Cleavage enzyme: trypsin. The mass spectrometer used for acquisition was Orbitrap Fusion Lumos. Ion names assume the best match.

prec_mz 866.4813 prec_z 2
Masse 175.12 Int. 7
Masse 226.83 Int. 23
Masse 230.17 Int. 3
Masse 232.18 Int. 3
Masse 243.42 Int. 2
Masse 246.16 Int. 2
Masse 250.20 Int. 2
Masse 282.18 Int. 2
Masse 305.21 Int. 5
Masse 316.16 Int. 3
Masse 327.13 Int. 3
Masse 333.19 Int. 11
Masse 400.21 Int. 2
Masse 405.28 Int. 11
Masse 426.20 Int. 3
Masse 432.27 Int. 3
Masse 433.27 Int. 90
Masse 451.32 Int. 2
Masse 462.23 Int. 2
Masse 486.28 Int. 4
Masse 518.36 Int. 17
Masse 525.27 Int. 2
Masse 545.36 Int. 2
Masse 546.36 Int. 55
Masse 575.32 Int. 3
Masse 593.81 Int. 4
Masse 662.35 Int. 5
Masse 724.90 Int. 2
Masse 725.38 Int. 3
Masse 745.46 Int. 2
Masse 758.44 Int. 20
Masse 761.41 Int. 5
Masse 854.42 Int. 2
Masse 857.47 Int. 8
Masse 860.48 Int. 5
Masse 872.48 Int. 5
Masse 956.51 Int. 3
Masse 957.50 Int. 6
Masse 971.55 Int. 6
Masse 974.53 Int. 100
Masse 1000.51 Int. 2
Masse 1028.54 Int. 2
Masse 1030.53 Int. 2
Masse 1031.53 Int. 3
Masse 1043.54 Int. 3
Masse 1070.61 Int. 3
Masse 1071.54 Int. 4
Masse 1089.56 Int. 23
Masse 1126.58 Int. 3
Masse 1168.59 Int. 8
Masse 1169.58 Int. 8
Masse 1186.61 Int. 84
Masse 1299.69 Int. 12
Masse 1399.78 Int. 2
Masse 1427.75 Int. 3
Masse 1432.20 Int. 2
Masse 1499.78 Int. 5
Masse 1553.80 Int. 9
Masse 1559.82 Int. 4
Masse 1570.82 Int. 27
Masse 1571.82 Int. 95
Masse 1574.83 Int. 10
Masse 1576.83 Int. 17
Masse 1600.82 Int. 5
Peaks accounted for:
- 175.12: y1
- 246.16: y2
- 333.19: y3
- 462.23: y4
- 575.32: y5
- 662.35: y6
- 761.41: y7
- 860.48: y8
- 974.53: y9
- 1089.56: y10
- 1186.61: y11
- 593.81: y11++
- 1299.69: y12
- 433.27: b1
- 546.36: b2
- 758.44: b4
- 872.48: b5
- 971.55: b6
- 1070.61: b7
- 1399.78: b10
- 316.16: y3-NH3
- 956.51: y9-H2O
- 957.50: y9-NH3
- 1071.54: y10-H2O
- 1168.59: y11-H2O
- 1169.58: y11-NH3
- 405.28: a1
- 518.36: a2
- 857.47: prec-H2O++
- 327.13: internal PN[+0.9840]N
- 426.20: internal PN[+0.9840]NV
- 525.27: internal PN[+0.9840]NVV
- 305.21: intact tag
Proposed sequence: [+304.2071]-QIPN[+0.9840]NVVSLESAR (very high)
PTMs: a TMTpro tag on the N-terminus and deamidation on N4 | Mass error: -0.4 ppm | Intensity explained: 68% | Backbone bonds with an ion: 12 of 12 | Source protein: Uncharacterized protein (Bd1970, Q6MLN7) | Residues: 41-53 | Residues whose order the peaks leave open: none